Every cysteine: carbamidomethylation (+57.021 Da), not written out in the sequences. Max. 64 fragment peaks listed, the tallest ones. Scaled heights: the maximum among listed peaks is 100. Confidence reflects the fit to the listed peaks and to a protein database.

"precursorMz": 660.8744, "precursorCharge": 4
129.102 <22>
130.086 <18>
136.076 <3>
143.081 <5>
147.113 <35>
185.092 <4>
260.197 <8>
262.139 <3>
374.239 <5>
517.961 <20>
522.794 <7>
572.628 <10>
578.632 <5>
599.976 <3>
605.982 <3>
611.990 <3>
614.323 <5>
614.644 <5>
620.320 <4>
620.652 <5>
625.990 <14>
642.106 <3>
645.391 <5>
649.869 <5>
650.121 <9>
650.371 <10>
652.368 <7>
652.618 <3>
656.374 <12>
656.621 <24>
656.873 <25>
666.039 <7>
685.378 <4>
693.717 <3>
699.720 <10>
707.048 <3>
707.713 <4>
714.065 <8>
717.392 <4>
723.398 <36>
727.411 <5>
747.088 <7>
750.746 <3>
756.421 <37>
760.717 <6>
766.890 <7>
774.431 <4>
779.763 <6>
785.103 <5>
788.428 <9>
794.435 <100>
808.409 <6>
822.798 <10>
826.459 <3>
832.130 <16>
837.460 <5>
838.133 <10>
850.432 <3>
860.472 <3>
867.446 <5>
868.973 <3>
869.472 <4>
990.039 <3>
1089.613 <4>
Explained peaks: y1 +K 147.113, y2 +I 260.197, y3 +N 374.239, y6 +TAV 645.391, y7 +E 774.431, y10 +TTL 1089.613, b5 614.323, b6 +I 727.411, b13+++ 517.961, b17+++ 666.039, b18+++ +T 699.720, b19+++ +A 723.398, b20+++ +V 756.421, b21+++ +N 794.435, b22+++ +I 832.130, y1-H2O 129.102, y1-NH3 130.086, b15-NH3++ 868.973, b17-NH3++ 990.039, precursor-H2O++++ 656.374, precursor-NH3++++ 656.621, precursor-NH3++++ isotope 656.873, b15-NH3++ isotope 869.472
Candidates:
- QLRSEILGQVRRDTTLETAVNIK	confident, 99%
Modifications: none
Molecular formula: C112H198N36O37
Theoretical neutral mass: 2639.4719 Da
Matched intensity: 64%
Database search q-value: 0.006
Source protein: ATP-dependent helicase brm (LOC113492515, A0A7E5VBY5)
Location: 543-565
Observed mass: 2639.468 Da

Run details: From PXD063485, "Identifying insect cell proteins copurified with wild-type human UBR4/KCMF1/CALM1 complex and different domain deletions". The sample derives from Trichoplusia ni. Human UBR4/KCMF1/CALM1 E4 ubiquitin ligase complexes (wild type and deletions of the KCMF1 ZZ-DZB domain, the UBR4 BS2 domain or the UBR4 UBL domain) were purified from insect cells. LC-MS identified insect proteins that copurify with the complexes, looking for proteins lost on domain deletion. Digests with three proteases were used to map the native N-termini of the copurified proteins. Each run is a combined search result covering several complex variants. Sample details: strain: High Five cells; material: purified recombinant human UBR4/KCMF1/CALM1 complex with copurified insect proteins; extract: HisTrap affinity and size-exclusion purification. For digestion, trypsin was used. MS2 spectra: HCD, acquired on Orbitrap Exploris 480.